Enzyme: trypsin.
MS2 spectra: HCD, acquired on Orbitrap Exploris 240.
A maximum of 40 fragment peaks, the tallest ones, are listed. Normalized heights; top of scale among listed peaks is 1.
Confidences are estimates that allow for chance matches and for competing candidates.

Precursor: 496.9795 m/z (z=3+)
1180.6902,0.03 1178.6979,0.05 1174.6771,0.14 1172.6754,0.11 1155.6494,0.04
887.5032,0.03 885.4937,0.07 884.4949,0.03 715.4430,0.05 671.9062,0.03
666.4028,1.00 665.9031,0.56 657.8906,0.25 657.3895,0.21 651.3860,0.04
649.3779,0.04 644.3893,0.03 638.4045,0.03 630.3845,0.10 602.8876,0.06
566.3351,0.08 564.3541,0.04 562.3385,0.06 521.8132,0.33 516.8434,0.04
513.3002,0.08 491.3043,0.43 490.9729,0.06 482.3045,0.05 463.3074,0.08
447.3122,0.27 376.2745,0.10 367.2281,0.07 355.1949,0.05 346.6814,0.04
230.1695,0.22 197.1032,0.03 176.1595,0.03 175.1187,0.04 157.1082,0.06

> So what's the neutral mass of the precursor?
(m/z − 1.00728) × 3 = 1487.917 Da.

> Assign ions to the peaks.
376.27	y(1)
447.31	y(2)
562.34	y(3)
516.84	y(5)++
602.89	y(7)++
638.40	y(8)++
521.81	b(8)++
197.10	b(2)-NH3
513.30	b(8)-NH3++
490.97	precursor-H2O+++
491.30	precursor-NH3+++
230.17	whole tag

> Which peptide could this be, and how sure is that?
RGATAIK(tmt)DAK(tmt), 99%

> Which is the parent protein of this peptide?
Phosphoglycerate mutase 2 (Pgam2, O70250), residues 40 to 49.

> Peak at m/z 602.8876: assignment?
The annotation at m/z 602.8876 is y(7)++, which stands for the last 7 residues (TAIKDAK), charge 2+.

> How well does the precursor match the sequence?
Error -1.5 ppm vs. calculated m/z 496.9803.

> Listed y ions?
y1, y2, y3, y5, y7 and y8.